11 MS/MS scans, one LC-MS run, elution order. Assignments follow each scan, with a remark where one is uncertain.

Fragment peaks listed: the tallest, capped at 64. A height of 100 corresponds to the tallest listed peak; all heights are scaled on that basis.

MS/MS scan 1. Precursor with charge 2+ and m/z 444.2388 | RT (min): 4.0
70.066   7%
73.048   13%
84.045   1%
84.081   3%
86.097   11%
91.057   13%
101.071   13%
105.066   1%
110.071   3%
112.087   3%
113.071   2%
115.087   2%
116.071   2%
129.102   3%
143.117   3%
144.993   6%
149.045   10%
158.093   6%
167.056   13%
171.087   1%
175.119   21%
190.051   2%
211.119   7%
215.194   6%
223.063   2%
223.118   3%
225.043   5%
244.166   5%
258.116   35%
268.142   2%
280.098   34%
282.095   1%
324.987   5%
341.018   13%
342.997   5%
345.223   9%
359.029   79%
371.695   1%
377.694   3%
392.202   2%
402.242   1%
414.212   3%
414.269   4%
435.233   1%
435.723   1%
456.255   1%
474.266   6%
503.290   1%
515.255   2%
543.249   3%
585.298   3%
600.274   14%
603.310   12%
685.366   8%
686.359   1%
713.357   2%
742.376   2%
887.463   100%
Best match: (cam)-AREEGIR, 65%; none of these, 35%
Fragment assignments: 84.045 -> Imm-E-H2O, 86.097 -> Imm-L/I, 101.071 -> a1, 112.087 -> Imm-R-NH3, 158.093 -> y1-NH3, 175.119 -> y1, 268.142 -> b2-NH3, 345.223 -> y3, 371.695 -> y6-NH3^2, 414.212 -> b3, 435.233 -> precursor-H2O^2, 435.723 -> precursor-NH3^2, 456.255 -> y4-H2O, 474.266 -> y4, 515.255 -> a4, 543.249 -> b4, 585.298 -> y5-H2O, 600.274 -> b5, 603.310 -> y5, 685.366 -> a6, 713.357 -> b6, 742.376 -> y6-NH3

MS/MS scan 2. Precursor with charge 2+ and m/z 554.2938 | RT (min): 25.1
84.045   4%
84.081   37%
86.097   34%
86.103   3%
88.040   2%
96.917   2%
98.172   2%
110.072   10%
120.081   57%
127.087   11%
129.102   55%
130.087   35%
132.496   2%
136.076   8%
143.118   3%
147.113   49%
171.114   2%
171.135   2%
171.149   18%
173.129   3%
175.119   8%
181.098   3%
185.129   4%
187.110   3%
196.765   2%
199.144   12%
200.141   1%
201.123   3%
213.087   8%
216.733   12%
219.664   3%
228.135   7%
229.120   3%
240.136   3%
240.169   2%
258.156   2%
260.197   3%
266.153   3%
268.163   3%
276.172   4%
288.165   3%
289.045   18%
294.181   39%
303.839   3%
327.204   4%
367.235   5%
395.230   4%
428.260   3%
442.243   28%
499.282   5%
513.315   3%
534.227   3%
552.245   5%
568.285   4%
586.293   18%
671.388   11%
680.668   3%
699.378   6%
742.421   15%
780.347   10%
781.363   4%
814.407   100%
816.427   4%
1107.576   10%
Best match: (cam)-RIDGSLDFK, 70%; none of these, 30%
Fragment assignments: 84.081 -> Imm-K-NH3, 86.097 -> Imm-L/I, 88.040 -> Imm-D, 120.081 -> Imm-F, 129.102 -> y1-H2O, 130.087 -> y1-NH3, 147.113 -> y1, 173.129 -> SL-CO internal, 201.123 -> SL internal, 229.120 -> ID internal, 276.172 -> y2-H2O, 294.181 -> y2, 442.243 -> b3, 568.285 -> b5-H2O, 586.293 -> b5, 699.378 -> b6, 781.363 -> y7, 814.407 -> b7, 1107.576 -> precursor

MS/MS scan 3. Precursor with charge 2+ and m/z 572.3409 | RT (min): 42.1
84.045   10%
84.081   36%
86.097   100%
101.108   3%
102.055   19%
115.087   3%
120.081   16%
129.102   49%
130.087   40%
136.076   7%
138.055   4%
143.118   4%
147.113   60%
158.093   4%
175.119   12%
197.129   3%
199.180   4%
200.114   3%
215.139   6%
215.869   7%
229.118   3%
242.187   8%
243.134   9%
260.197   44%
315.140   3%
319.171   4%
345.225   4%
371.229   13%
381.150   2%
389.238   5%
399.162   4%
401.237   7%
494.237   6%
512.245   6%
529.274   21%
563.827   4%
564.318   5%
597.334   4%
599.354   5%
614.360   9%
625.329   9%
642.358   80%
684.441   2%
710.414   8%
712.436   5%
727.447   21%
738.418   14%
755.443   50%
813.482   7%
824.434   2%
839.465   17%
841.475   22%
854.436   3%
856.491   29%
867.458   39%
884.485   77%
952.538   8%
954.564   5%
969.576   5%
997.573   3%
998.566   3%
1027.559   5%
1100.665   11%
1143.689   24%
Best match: (carb)-SRLELLELK, 80%; none of these, 20%
Fragment assignments: 84.045 -> Imm-E-H2O, 84.081 -> Imm-K-NH3, 86.097 -> Imm-L/I, 101.108 -> Imm-K, 102.055 -> Imm-E, 129.102 -> y1-H2O, 130.087 -> y1-NH3, 147.113 -> y1, 215.139 -> LE-CO internal, 242.187 -> y2-H2O, 243.134 -> LE internal, 260.197 -> y2, 371.229 -> y3-H2O, 389.238 -> y3, 512.245 -> b4-NH3, 529.274 -> b4, 563.827 -> precursor-NH3^2, 614.360 -> a5, 625.329 -> b5-NH3, 642.358 -> b5, 727.447 -> a6, 738.418 -> b6-NH3, 755.443 -> b6, 856.491 -> a7, 867.458 -> b7-NH3, 884.485 -> b7, 969.576 -> a8, 997.573 -> b8

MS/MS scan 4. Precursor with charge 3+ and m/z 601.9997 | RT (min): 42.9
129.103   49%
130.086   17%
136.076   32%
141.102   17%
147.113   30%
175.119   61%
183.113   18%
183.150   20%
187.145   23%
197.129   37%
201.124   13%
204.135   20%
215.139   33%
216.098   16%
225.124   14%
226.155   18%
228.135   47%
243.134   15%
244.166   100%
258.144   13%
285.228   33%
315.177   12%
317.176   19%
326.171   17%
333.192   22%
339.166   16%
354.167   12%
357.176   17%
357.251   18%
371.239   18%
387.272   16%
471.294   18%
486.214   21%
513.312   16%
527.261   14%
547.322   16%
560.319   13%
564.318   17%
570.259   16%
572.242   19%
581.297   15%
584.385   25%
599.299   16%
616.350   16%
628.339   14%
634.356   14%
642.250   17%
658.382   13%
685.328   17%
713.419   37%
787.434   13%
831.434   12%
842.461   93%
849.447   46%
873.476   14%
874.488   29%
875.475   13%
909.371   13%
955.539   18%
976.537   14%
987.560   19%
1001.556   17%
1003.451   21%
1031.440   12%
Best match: (cam)-KTLFSSQIEELNLPK, 50%; none of these, 50%
Fragment assignments: 129.103 -> y1-H2O, 130.086 -> y1-NH3, 147.113 -> y1, 226.155 -> y2-H2O, 244.166 -> y2, 339.166 -> ELN-H2O internal, 357.176 -> ELN internal, 357.251 -> y3, 471.294 -> y4, 547.322 -> b4, 616.350 -> b5-H2O, 634.356 -> b5, 713.419 -> y6, 831.434 -> b7-H2O, 842.461 -> y7, 849.447 -> b7, 955.539 -> y8

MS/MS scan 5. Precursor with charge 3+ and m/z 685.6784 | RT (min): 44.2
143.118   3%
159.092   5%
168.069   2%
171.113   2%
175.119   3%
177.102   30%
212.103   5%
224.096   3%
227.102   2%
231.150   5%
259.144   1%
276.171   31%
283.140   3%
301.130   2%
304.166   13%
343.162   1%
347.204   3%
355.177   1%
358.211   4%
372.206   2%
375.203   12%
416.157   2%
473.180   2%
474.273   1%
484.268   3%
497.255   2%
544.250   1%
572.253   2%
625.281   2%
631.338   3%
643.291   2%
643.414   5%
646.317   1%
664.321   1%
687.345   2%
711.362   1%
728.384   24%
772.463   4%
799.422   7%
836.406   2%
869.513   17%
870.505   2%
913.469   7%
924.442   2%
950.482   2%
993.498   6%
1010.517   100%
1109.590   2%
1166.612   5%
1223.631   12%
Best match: (cam)-FVAVGDWGGVPNAPFHTAR, 70%; none of these, 30%
Fragment assignments: 143.118 -> VA-CO internal, 159.092 -> Imm-W, 171.113 -> VA internal, 175.119 -> y1, 177.102 -> a1, 212.103 -> PN internal, 276.171 -> a2, 283.140 -> PNA internal, 301.130 -> WGG internal, 304.166 -> b2, 343.162 -> AVGD internal, 347.204 -> y3, 375.203 -> b3, 416.157 -> GDWG internal, 474.273 -> b4, 484.268 -> y4, 497.255 -> y9-NH3^2, 631.338 -> y5, 646.317 -> b6, 664.321 -> PNAPFH internal, 711.362 -> y6-NH3, 728.384 -> y6, 799.422 -> y7, 913.469 -> y8, 993.498 -> y9-NH3, 1010.517 -> y9, 1109.590 -> y10, 1166.612 -> y11, 1223.631 -> y12

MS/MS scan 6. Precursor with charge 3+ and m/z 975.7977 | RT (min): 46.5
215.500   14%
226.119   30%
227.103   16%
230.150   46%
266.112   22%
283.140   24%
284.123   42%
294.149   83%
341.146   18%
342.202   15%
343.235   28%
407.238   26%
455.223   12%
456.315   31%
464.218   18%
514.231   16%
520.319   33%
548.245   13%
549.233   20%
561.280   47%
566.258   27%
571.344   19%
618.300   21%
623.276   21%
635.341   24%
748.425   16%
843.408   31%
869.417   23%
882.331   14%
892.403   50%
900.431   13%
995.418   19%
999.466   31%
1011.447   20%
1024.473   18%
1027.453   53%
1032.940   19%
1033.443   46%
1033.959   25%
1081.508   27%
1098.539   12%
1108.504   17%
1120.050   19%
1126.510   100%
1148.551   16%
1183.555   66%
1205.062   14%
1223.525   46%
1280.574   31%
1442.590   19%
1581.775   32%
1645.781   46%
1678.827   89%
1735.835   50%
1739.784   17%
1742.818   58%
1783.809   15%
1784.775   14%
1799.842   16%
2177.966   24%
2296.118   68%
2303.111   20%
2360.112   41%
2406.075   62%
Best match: GPEGPQGPP(ox)GHVGPPGPDEC(cam)EILDIIM(ox)K, 70%; none of these, 30%
Fragment assignments: 226.119 -> PQ internal, 227.103 -> PE internal, 230.150 -> y2-CH4SO, 266.112 -> b3-H2O, 283.140 -> GPQ internal, 284.123 -> b3, 294.149 -> y2, 341.146 -> b4, 342.202 -> ILD internal, 343.235 -> y3-CH4SO, 407.238 -> y3, 456.315 -> y4-CH4SO, 464.218 -> PPGPD internal, 514.231 -> b11^2, 520.319 -> y4, 548.245 -> b6-H2O, 549.233 -> b6-NH3, 561.280 -> PP(ox)GHVG internal, 566.258 -> b6, 571.344 -> y5-CH4SO, 623.276 -> b7, 635.341 -> y5, 748.425 -> y6, 900.431 -> y16^2, 999.466 -> a11, 1027.453 -> b11, 1032.940 -> b21^2, 1033.443 -> b21^2 13C, 1098.539 -> a12, 1108.504 -> b12-H2O, 1126.510 -> b12, 1183.555 -> b13, 1581.775 -> y14-CH4SO, 1645.781 -> y14, 1678.827 -> y15-CH4SO, 1742.818 -> y15, 1799.842 -> y16, 2177.966 -> b22, 2296.118 -> y22-CH4SO, 2303.111 -> y21, 2360.112 -> y22, 2406.075 -> b24

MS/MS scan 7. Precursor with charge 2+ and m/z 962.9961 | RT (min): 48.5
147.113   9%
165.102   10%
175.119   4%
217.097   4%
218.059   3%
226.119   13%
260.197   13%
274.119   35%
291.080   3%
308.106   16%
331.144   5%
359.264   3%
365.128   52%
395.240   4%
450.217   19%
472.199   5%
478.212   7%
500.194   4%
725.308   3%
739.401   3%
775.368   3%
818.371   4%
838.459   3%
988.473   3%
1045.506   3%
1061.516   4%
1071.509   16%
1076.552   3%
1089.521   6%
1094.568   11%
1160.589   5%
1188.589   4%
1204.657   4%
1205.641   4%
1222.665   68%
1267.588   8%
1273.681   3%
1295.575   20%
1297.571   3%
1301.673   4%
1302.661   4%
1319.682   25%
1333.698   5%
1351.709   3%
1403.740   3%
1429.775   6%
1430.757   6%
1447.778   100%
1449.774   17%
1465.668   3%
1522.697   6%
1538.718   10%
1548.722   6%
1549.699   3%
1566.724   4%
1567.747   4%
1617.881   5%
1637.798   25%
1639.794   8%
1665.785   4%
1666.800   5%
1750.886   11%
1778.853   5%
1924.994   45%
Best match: FC(cam)GLPQPSTVGELGTVLK + a sodium ion in place of a proton (+21.982 Da) (site open), 90%
Fragment assignments: 147.113 -> y1, 218.059 -> C(cam)G internal, 226.119 -> PQ internal, 260.197 -> y2, 308.106 -> b2, 331.144 -> C(cam)GL internal, 359.264 -> y3, 365.128 -> b3, 450.217 -> a4, 478.212 -> b4, 838.459 -> y8, 1204.657 -> y12-H2O, 1205.641 -> y12-NH3, 1222.665 -> y12, 1295.575 -> b12, 1333.698 -> y13-NH3, 1429.775 -> y14-H2O, 1430.757 -> y14-NH3, 1447.778 -> y14, 1465.668 -> b14, 1538.718 -> a15, 1548.722 -> b15-H2O, 1549.699 -> b15-NH3, 1566.724 -> b15, 1617.881 -> y16, 1637.798 -> a16, 1665.785 -> b16, 1666.800 -> b16 13C

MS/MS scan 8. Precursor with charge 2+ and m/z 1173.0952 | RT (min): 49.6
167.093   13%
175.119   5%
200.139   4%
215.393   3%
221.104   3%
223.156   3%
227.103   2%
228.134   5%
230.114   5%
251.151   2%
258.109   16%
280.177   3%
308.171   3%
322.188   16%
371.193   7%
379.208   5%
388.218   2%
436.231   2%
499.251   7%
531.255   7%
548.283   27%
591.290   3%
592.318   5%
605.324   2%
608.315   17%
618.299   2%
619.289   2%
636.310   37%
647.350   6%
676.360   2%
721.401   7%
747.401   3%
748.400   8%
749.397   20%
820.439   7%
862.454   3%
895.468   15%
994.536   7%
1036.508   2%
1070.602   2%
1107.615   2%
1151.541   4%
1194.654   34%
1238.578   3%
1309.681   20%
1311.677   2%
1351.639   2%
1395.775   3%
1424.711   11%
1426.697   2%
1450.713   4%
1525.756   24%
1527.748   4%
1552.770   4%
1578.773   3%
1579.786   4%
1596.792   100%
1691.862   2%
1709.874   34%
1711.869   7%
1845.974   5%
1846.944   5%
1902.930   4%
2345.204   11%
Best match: (cam)-AELQHIATDDSLVFTVPEFR, 75%; none of these, 25%
Fragment assignments: 175.119 -> y1, 223.156 -> HI-CO internal, 227.103 -> PE internal, 230.114 -> a2, 251.151 -> HI internal, 258.109 -> b2, 322.188 -> y2, 371.193 -> b3, 379.208 -> LQH internal, 499.251 -> b4, 531.255 -> y4-NH3, 548.283 -> y4, 608.315 -> a5, 618.299 -> b5-H2O, 619.289 -> b5-NH3, 636.310 -> b5, 647.350 -> y5, 721.401 -> a6, 748.400 -> y6, 749.397 -> b6, 820.439 -> b7, 895.468 -> y7, 994.536 -> y8, 1036.508 -> b9, 1107.615 -> y9, 1151.541 -> b10, 1194.654 -> y10, 1309.681 -> y11, 1351.639 -> b12, 1424.711 -> y12, 1450.713 -> b13, 1525.756 -> y13, 1578.773 -> y14-H2O, 1579.786 -> b14-H2O, 1596.792 -> y14, 1691.862 -> y15-H2O, 1709.874 -> y15, 1846.944 -> y16

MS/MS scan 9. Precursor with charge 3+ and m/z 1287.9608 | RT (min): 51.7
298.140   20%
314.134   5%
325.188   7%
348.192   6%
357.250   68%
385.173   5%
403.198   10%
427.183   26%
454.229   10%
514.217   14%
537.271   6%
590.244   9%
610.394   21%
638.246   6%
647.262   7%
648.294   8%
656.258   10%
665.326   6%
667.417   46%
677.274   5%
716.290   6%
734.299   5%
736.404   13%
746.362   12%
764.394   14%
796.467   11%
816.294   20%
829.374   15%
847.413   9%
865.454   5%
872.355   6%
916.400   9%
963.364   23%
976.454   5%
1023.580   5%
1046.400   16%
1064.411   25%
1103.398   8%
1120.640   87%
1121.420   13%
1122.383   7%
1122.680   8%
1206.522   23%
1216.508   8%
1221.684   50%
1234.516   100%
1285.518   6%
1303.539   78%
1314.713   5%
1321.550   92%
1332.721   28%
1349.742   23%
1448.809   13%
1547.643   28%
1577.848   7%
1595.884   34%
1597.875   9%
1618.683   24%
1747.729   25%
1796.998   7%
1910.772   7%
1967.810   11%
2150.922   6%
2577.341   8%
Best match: GSETSH(cam)C(cam)FTGLSPEAEYGVTVFVQTPNLEGPGVPIK, 45%; (cam)-GSETSHC(cam)FTGLSPEAEYGVTVFVQTPNLEGPGVPIK, 15%; none of these, 40%
Fragment assignments for the leading candidate: 298.140 -> PEA internal, 314.134 -> SPE internal, 325.188 -> PNL internal, 348.192 -> TVF internal, 357.250 -> y3, 385.173 -> SPEA internal, 427.183 -> PEAE internal, 454.229 -> PNLE internal, 590.244 -> PEAEY internal, 610.394 -> y6, 656.258 -> b6, 667.417 -> y7, 816.294 -> b7, 963.364 -> b8, 1023.580 -> y10, 1046.400 -> b9-H2O, 1064.411 -> b9, 1120.640 -> y11, 1206.522 -> a11, 1216.508 -> b11-H2O, 1221.684 -> y12, 1234.516 -> b11, 1303.539 -> b12-H2O, 1321.550 -> b12, 1332.721 -> y13-NH3, 1349.742 -> y13, 1448.809 -> y14, 1547.643 -> b14, 1595.884 -> y15, 1618.683 -> b15, 1747.729 -> b16, 1910.772 -> b17, 1967.810 -> b18

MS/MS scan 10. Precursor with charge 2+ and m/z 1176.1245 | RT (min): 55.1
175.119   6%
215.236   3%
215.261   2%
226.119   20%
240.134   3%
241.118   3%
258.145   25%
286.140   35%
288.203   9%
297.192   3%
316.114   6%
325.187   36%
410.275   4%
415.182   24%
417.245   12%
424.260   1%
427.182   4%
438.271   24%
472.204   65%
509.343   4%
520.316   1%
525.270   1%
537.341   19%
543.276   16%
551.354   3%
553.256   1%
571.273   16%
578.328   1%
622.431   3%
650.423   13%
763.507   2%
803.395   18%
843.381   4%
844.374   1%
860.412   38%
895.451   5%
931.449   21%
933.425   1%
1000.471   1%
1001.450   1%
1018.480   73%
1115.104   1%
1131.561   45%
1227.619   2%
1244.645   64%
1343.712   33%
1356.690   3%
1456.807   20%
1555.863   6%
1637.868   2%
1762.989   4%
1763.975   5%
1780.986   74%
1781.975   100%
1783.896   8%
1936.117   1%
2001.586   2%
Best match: (cam)-VEEGVPQVLVLISAGPSSDEIR, 75%; none of these, 25%
Fragment assignments: 175.119 -> y1, 226.119 -> PQ internal, 258.145 -> a2, 286.140 -> b2, 288.203 -> y2, 316.114 -> EEG internal, 325.187 -> VPQ internal, 415.182 -> b3, 417.245 -> y3, 438.271 -> PQVL internal, 472.204 -> b4, 537.341 -> PQVLV internal, 543.276 -> a5, 553.256 -> b5-H2O, 571.273 -> b5, 650.423 -> PQVLVL internal, 803.395 -> y7, 843.381 -> y8-NH3, 860.412 -> y8, 895.451 -> b8, 931.449 -> y9, 1000.471 -> y10-H2O, 1001.450 -> y10-NH3, 1018.480 -> y10, 1131.561 -> y11, 1227.619 -> y12-NH3, 1244.645 -> y12, 1343.712 -> y13, 1456.807 -> y14, 1555.863 -> y15, 1762.989 -> y17-H2O, 1780.986 -> y17, 1781.975 -> y17 13C

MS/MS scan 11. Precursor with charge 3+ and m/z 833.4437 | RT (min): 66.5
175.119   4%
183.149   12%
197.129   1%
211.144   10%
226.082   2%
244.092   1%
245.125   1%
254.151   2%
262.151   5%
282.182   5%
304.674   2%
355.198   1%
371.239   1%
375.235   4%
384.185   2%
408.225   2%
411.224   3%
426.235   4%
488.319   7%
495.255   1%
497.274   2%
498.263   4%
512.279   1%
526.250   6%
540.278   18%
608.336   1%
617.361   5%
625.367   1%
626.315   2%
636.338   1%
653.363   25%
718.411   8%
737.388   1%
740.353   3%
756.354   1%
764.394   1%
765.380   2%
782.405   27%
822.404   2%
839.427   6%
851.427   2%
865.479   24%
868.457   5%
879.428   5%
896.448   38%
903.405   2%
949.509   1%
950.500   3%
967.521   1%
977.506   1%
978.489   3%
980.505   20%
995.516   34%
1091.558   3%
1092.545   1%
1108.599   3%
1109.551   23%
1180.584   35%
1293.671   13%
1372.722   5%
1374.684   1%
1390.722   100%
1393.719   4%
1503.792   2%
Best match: (cam)-VPTANLENVLPLAEDFTEILSR, 70%; none of these, 30%
Fragment assignments: 175.119 -> y1, 183.149 -> LP-CO internal, 211.144 -> LP internal, 226.082 -> EN-H2O internal, 244.092 -> EN internal, 245.125 -> y2-NH3, 254.151 -> b2, 262.151 -> y2, 282.182 -> PLA internal, 355.198 -> b3, 375.235 -> y3, 384.185 -> PTAN internal, 408.225 -> b4-H2O, 411.224 -> PLAE internal, 426.235 -> b4, 488.319 -> y4, 497.274 -> PTANL internal, 526.250 -> PLAED internal, 540.278 -> b5, 617.361 -> y5, 625.367 -> a6, 626.315 -> PTANLE internal, 636.338 -> b6-NH3, 653.363 -> b6, 718.411 -> y6, 764.394 -> b7-H2O, 765.380 -> b7-NH3, 782.405 -> b7, 865.479 -> y7, 868.457 -> a8, 879.428 -> b8-NH3, 896.448 -> b8, 967.521 -> a9, 977.506 -> b9-H2O, 978.489 -> b9-NH3, 980.505 -> y8, 995.516 -> b9, 1108.599 -> b10, 1109.551 -> y9, 1180.584 -> y10, 1293.671 -> y11, 1390.722 -> y12

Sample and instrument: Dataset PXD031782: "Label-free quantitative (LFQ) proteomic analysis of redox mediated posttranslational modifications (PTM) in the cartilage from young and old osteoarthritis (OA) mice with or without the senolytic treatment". The sample under study is from Mus musculus. Conditions of this sample: strain: C57BL/6; material: knee joint cartilage; health: osteoarthritis (anterior cruciate ligament transection). Enzymatic digestion was performed using trypsin. Instrument | Q Exactive HF.